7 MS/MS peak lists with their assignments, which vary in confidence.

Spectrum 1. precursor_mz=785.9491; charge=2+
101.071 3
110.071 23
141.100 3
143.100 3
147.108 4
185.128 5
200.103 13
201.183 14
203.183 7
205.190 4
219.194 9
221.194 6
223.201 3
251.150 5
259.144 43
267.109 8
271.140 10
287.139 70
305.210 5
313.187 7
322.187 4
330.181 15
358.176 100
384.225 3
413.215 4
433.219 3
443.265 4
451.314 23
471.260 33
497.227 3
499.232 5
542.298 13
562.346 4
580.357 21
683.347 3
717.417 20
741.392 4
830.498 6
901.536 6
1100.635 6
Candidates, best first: unknown

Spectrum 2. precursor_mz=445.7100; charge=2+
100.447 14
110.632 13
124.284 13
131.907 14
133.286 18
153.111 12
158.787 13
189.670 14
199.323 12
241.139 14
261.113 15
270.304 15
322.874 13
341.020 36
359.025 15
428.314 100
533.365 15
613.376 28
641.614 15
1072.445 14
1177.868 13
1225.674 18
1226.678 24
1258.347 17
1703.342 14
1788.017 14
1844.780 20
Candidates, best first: unknown

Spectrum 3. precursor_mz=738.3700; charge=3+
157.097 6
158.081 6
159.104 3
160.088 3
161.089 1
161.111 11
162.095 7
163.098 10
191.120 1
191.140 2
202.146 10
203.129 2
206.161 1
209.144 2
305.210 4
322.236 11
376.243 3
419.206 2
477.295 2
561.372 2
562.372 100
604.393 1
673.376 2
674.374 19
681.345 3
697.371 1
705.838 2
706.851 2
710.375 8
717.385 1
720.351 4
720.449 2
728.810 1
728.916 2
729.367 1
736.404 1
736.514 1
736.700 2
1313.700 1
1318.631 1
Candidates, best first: not identified

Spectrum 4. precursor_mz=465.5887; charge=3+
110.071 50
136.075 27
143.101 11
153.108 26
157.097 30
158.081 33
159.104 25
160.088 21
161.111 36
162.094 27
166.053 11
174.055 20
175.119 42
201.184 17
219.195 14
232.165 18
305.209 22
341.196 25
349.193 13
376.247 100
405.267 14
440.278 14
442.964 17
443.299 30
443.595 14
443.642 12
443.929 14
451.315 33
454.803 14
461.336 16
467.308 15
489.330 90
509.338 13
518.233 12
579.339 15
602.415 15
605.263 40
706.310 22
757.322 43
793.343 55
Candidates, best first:
1) [iTRAQ8plex]-ALLSTSNNDR | near certain, 98%
Ions assigned: 376.25 b(1), 489.33 b(2), 793.34 y(7), 175.12 y(1), 605.26 y(5), 706.31 y(6), 461.34 a(2), 602.42 b(3), 518.23 y(4)

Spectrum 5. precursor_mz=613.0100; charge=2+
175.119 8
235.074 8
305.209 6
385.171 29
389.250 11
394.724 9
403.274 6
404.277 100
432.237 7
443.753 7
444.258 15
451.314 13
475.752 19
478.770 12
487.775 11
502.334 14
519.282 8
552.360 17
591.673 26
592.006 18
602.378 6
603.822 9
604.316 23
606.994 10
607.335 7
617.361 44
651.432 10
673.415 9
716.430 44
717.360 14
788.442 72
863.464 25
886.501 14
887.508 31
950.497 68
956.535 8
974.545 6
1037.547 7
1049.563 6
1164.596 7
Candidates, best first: no reliable match

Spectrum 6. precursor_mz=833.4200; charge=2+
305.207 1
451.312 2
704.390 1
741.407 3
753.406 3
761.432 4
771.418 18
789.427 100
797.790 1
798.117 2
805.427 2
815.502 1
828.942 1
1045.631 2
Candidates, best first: unidentified

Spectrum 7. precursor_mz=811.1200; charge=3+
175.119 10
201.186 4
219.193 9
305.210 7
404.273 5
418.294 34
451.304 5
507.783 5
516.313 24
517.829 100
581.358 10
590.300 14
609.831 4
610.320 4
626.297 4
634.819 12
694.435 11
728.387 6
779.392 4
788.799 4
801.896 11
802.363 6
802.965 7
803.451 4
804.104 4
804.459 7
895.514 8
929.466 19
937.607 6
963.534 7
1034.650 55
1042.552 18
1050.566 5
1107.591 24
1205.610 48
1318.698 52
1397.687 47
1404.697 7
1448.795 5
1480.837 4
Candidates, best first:
1) [iTRAQ8plex]-VGLSSNTSM[Oxidation]AEPPIYLK[iTRAQ8plex] | toss-up, 50%
Ions assigned: 517.83 y(6)++, 1034.65 y(6), 1397.69 b(11), 929.47 y(14)++, 963.53 b(7), 305.21 tag ion, 937.61 y(5), 404.27 b(1), 1050.57 b(8)

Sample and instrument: Sampled organism(s): Phaeodactylum tricornutum. Digestion: trypsin. Source instrument: LTQ Orbitrap Velos.